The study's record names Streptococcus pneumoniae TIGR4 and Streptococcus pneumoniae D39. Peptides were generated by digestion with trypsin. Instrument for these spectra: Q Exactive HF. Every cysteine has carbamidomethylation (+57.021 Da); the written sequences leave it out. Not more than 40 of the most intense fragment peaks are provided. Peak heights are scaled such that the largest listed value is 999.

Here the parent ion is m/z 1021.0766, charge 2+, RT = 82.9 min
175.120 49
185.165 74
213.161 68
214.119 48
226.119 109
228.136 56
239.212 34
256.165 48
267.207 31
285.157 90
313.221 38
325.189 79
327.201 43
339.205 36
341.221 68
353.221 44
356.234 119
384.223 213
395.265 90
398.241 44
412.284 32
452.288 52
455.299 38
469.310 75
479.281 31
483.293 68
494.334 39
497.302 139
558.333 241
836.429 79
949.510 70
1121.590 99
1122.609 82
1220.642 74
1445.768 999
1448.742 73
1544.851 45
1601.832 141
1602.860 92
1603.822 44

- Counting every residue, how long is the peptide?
  A total of 21 residues.

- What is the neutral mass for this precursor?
  Take the m/z, subtract 1.00728, multiply what remains by 2, and you get 2040.139 Da.

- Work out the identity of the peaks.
  175.12 = y1; 185.17 = a2; 213.16 = b2; 214.12 = int. GVG; 226.12 = int. PQ; 228.14 = int. QV; 256.17 = int. VGV; 285.16 = int. AGVG; 313.22 = a4; 325.19 = int. VPQ; 341.22 = b4; 353.22 = int. VGVP; 469.31 = a6; 497.30 = b6; 558.33 = y6; 836.43 = y8; 949.51 = y9; 1121.59 = y11; 1220.64 = y12; 1445.77 = y14; 1544.85 = y15

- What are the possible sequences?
    VIAGVGVPQVTAIYDAAAVAR	98%

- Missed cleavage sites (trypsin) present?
  None were missed.

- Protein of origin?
  Inosine-5'-monophosphate dehydrogenase (guaB, A0A0H2ZNT2, Streptococcus pneumoniae), residues 314 to 334.